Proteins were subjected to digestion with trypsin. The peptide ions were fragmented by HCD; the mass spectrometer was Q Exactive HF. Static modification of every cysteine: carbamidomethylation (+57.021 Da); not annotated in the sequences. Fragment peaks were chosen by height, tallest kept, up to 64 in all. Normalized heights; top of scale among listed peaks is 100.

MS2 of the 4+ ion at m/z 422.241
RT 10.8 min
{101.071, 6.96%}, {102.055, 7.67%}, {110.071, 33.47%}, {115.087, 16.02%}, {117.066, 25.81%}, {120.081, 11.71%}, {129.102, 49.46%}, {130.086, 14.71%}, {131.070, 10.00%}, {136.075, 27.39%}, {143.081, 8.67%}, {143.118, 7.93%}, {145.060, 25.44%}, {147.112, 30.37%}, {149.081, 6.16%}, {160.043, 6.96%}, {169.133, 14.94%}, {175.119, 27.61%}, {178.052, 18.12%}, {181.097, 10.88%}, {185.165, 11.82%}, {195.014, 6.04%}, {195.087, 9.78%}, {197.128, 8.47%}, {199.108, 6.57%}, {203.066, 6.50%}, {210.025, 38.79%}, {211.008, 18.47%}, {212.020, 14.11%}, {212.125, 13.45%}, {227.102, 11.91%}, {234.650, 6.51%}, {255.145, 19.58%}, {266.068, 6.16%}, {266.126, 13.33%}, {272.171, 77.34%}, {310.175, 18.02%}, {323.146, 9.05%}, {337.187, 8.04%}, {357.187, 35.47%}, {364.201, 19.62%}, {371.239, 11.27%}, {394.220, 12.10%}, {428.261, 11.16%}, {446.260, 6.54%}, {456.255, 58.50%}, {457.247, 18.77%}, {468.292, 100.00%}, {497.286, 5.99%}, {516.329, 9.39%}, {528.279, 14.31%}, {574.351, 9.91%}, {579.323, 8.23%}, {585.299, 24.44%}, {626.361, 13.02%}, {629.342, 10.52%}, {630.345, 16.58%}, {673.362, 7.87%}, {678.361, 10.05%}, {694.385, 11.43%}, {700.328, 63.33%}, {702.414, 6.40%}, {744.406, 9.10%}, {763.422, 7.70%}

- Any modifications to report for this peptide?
  None.

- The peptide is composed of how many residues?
  It has 15 residues.

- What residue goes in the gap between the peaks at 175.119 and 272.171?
  A difference of 97.052 is observed; it matches proline (P), residue mass 97.053.

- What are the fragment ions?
  immonium E = 102.055, immonium H = 110.071, y(1) = 175.119, y(4)++ = 234.650, b(7)+++ = 255.145, y(2) = 272.171, b(3) = 357.187, y(3) = 371.239, a(4) = 428.261, b(8)++ = 446.260, b(4) = 456.255, y(4) = 468.292, y(5)-H2O = 579.323, b(6) = 626.361, y(6) = 694.385, b(7) = 763.422

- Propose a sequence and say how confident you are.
  RAEVLGHKTPEPVPR
Estimated probability: 99%

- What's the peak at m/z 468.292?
  The peak at m/z 468.292 comes from y(4), that is, the last 4 residues (PVPR), charge 1+.

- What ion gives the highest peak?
  The ion at m/z 468.292 is y(4), corresponding to the last 4 residues (PVPR), charge 1+.

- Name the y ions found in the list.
  y1, y2, y3, y4 and y6.

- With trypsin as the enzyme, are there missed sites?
  Missed sites: 2, after R1 and K8.